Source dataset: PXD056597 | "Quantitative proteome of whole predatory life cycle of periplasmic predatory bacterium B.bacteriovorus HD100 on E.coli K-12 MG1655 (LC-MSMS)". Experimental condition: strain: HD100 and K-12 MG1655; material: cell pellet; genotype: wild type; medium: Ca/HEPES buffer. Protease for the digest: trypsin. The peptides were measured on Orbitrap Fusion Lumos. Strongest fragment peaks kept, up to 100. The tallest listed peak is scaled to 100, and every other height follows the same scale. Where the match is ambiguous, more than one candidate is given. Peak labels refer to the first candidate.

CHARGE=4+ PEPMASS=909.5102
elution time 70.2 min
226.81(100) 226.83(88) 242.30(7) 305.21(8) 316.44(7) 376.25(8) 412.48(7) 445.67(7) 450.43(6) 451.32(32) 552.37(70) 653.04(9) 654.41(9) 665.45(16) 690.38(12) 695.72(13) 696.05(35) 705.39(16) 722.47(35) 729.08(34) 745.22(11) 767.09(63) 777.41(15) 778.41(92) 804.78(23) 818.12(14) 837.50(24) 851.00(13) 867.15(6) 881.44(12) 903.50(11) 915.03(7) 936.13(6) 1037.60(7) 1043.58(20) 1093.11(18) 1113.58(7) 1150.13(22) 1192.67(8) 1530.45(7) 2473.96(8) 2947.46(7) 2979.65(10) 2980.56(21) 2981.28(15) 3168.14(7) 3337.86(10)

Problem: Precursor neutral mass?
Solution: 3634.012 Da = 4 × (m/z − 1.00728).

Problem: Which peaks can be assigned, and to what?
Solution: y1 (451.32) | y2 (552.37) | y3 (665.45) | y4 (722.47) | y5 (837.50) | y7 (1037.60) | b6++ (654.41) | b9++ (851.00) | b10++ (915.03) | b11+++ (653.04) | b12++ (1043.58) | b12+++ (696.05) | b13++ (1093.11) | b13+++ (729.08) | b14++ (1150.13) | b14+++ (767.09) | b15+++ (804.78) | whole tag (305.21)

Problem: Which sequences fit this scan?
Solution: [TMTpro]-K[TMTpro]DLLQTHQQQQEVNIGESLDGITK[TMTpro]
Reliability: high, 99%

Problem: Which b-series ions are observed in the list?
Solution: b6, b9, b10, b11, b12, b13, b14 and b15.

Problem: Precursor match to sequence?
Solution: From the calculated m/z, 909.5110, an error of -0.8 ppm follows.

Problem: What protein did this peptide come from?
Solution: Cell division protein FtsA (ftsA, Q6MIG8), residues 385 to 408.